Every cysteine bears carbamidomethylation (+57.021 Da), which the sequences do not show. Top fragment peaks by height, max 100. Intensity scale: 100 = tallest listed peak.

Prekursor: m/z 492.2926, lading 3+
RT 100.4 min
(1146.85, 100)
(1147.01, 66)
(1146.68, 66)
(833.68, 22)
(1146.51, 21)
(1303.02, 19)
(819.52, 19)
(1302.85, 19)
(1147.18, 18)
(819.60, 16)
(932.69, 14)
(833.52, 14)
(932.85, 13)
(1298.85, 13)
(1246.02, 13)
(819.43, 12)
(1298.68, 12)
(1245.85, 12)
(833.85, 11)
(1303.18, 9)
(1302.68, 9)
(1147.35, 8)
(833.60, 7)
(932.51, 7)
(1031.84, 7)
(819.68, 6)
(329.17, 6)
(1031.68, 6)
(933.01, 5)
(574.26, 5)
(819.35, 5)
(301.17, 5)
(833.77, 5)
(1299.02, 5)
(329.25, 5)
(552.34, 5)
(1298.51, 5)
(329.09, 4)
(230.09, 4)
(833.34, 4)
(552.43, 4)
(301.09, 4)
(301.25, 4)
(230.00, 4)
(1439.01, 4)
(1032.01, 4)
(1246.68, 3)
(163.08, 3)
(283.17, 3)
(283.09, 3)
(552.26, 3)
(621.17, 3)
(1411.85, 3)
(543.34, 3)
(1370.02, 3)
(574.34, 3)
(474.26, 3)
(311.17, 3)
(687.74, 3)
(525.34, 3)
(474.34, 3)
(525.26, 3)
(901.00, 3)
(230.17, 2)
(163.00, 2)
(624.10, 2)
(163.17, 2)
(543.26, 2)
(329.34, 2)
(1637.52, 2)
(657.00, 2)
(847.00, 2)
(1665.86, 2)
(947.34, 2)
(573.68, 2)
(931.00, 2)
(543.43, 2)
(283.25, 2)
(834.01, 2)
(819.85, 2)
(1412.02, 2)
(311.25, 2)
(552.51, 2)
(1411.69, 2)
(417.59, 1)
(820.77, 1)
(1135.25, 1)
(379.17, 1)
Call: DGGVDVVPIIHLLK 99%
Modifications: none; Theoretical neutral mass: 1473.8555 Da; Mass error: +0.3 ppm; Backbone bonds with an ion: 6 of 13; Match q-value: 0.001; Measured neutral mass: 1473.856 Da; Stretches of unproven order: D1-G2, P8-K14
Ion assignments:
833.68 y7
932.69 y8
1031.84 y9
1146.85 y10
574.26 y10^2
1246.02 y11
1303.02 y12
230.09 b3
329.17 b4
543.34 b6
311.17 b4-H2O
525.34 b6-H2O
474.34 b10-H2O^2

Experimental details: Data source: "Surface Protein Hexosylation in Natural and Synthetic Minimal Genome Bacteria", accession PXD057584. Species in the dataset: Mycoplasmoides genitalium G37 and Mycoplasma mycoides subsp. capri str. GM12. Sample details: strain: JCVI-Syn3A; material: membrane-enriched cell fraction; genotype: synthetic minimal genome; medium: SP4 medium with 3 mg/mL maltose; time: stationary phase; extract: trypsin/Lys-C digest, C18 cleanup. Digestion: trypsin. Instrument: LTQ Orbitrap Velos Pro. Low-resolution MS/MS; allow 0.5 m/z on fragment masses.